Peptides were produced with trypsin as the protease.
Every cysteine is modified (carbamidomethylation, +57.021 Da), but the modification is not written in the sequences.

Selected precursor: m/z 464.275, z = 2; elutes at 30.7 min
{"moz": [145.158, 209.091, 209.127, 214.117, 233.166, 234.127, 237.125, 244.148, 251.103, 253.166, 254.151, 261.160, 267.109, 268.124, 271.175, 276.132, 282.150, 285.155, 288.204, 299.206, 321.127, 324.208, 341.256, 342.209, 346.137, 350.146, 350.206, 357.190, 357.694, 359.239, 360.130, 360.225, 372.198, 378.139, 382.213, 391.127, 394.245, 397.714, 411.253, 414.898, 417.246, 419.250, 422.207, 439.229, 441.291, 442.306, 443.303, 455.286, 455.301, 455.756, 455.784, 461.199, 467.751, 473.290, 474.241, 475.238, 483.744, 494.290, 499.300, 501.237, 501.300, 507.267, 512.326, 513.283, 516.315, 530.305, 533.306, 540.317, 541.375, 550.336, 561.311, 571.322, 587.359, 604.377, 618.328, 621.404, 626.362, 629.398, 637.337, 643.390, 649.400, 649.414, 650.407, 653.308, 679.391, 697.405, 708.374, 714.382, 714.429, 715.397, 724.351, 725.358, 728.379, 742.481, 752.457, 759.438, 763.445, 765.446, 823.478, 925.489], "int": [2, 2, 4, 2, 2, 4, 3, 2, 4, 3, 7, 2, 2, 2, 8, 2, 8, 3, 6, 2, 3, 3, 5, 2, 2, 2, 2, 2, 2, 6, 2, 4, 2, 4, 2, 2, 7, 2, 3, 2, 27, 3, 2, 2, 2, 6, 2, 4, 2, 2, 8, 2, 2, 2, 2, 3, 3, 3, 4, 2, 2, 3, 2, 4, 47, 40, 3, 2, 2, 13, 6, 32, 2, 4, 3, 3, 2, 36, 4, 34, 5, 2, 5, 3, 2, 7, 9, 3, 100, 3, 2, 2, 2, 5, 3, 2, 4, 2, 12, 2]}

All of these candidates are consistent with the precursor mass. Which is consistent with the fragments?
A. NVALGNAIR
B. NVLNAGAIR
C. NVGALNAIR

Option A: NVALGNAIR. Matched b and y ions: 8 for A, 5 for B and 5 for C.

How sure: near certain
Matched peaks:
  288.204 y2 +IR
  359.239 y3 +A
  473.290 y4 +N
  530.305 y5 +G
  643.390 y6 +L
  714.429 y7 +A
  214.117 b2 +NV
  285.155 b3 +A
  271.175 y2-NH3
  342.209 y3-NH3
  513.283 y5-NH3
  626.362 y6-NH3
  697.405 y7-NH3
  268.124 b3-NH3
  455.756 parent-NH3²⁺